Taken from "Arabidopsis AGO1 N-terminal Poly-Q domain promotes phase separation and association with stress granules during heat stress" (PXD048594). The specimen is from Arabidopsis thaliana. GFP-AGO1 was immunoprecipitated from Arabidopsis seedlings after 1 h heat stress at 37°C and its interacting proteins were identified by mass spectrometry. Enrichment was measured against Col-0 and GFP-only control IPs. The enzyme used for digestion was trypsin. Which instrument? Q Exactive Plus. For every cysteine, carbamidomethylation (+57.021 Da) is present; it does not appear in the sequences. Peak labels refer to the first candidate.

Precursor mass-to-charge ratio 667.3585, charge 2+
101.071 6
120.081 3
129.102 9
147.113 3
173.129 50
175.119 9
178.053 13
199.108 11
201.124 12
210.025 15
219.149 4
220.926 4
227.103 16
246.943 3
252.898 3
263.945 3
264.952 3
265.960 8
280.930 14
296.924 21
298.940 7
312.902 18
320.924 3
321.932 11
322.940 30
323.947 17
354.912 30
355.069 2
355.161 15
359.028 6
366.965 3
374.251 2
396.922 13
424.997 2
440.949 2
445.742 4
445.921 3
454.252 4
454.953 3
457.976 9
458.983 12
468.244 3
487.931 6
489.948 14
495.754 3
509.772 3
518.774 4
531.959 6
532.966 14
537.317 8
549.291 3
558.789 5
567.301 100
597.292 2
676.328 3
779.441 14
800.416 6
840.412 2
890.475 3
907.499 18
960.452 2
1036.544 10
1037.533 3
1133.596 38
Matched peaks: 175.119 = y1; 374.251 = y3; 537.317 = y4; 779.441 = y6; 907.499 = y7; 454.252 = y7++; 1036.544 = y8; 518.774 = y8++; 1133.596 = y9; 567.301 = y9++; 201.124 = b2; 890.475 = y7-NH3; 445.742 = y7-NH3++; 509.772 = y8-H2O++; 558.789 = y9-NH3++; 173.129 = a2; 199.108 = int. PE-CO; 227.103 = int. PE; 355.161 = int. PEQ; 468.244 = int. PEQL; 597.292 = int. PEQLE; 101.071 = immonium Q
Suggested sequence: TVPEQLEYAKR
P(correct): 99%
Not ruled out: nothing close
Modified residues: none; Molecular formula: C59H96N16O19; Calculated monoisotopic mass: 1332.7038 Da; Precursor error: -1.0 ppm; Share of listed intensity explained: 50%; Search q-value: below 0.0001; Source protein: Oleosin 21.2 kDa (At5g40420, Q39165); Location: 137-147; Organism: Arabidopsis thaliana; Residues the ladder does not order: T1-V2, L6-E7, A9-K10